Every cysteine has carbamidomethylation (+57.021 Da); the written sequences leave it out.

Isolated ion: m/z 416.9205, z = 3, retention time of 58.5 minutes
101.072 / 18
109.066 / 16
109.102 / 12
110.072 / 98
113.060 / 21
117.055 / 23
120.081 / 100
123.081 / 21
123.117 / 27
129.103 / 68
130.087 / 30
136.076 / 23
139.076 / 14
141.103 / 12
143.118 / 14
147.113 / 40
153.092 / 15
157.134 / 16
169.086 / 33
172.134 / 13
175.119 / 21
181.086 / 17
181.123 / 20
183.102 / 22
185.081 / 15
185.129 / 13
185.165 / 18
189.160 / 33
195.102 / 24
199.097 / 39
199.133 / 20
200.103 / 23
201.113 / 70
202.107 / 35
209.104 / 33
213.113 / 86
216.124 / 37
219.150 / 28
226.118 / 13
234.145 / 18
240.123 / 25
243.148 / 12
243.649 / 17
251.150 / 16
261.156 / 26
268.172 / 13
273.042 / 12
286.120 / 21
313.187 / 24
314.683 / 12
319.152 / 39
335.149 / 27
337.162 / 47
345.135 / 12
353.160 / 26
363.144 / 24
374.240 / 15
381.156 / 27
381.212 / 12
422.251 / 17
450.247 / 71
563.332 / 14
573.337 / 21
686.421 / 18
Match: HAQLILAQINK (0.99)
Modified residues: none
Calculated monoisotopic mass: 1247.7350 Da
Mass error: +3.7 ppm
Explained intensity: 36%
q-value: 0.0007
Protein's organism: Homo sapiens
Neutral mass: 1247.740 Da
What each peak is: imm(H) at 110.072, b4 at 450.247, y1-H2O at 129.103, b3 at 337.162, y1 at 147.113, b3-H2O at 319.152, b2 at 209.104, b3++ at 169.086, y1-NH3 at 130.087, y2 at 261.156, internal-AQL at 313.187, y5 at 573.337, y6 at 686.421, imm(Q) at 101.072, a4 at 422.251, y3 at 374.240, b5 at 563.332, y2-H2O at 243.148

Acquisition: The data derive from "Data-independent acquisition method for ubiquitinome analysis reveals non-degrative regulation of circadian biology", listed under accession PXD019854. The sample material stems from Homo sapiens. The sample: strain: U2OS; material: cells; treatment: MG132 (proteasome inhibitor); dose: 10 µM; time: 4 h; medium: DMEM with 10% fetal bovine serum; extract: diGly (K-ε-GG) antibody enrichment; fraction: pool P1. The sample was digested using trypsin. Measured on Q Exactive (HCD).